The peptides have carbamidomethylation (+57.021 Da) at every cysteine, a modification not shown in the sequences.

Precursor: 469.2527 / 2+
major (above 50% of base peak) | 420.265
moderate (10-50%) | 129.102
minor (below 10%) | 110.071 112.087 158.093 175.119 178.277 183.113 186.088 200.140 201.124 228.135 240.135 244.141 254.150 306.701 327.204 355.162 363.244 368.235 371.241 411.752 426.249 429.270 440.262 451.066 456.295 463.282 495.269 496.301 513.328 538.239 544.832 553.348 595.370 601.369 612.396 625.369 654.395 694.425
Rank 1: unassigned
Observed mass: 936.491 Da

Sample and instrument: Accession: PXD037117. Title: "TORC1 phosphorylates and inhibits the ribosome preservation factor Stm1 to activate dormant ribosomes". Species listed for the study: Saccharomyces cerevisiae and Homo sapiens. Sample details: extract: phosphopeptides (Fe(III)-IMAC enrichment). The instrument was Orbitrap Fusion Lumos.